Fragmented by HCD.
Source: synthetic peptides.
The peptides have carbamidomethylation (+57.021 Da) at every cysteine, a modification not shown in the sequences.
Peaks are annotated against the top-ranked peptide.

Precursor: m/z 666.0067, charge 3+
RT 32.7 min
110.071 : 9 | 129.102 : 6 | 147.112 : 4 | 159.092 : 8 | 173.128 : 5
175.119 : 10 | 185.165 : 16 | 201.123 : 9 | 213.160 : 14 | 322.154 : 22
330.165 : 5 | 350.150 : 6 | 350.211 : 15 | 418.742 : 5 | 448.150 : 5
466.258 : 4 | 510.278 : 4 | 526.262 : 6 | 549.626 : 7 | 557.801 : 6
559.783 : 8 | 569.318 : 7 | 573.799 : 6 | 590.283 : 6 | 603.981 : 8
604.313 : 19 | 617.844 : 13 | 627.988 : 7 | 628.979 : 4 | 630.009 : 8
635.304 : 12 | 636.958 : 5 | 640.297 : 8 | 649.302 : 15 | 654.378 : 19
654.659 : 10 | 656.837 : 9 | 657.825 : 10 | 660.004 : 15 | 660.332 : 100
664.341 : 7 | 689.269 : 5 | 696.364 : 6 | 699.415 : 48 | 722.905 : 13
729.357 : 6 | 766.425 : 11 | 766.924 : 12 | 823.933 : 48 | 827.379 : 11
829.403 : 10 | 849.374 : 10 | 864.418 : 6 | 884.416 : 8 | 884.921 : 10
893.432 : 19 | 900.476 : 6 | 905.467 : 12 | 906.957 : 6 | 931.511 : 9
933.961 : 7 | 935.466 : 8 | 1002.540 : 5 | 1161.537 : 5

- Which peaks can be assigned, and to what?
  - y1 +R, 175.12
- y6, 699.42
- y6++, 350.21
- y7++ +H, 418.74
- y10++ +ITS, 569.32
- y12++ +GL, 654.38
- y13++ +H, 722.91
- y14++ +S, 766.43
- y15++ +D, 823.93
- y15+++, 549.63
- y16++ +Y, 905.47
- y16+++, 603.98
- b2 +WY, 350.15
- b5 +DSH, 689.27
- b11++, 649.30
- b11-H2O++, 640.30
- a2, 322.15
- p-H2O+++, 660.00
- p-NH3+++, 660.33
- internal VL-CO, 185.17
- internal VL, 213.16
- immonium H, 110.07
- immonium W, 159.09
- y14++ iso1, 766.92

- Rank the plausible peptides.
  WYDSHGLITSHPSQVLR (99%)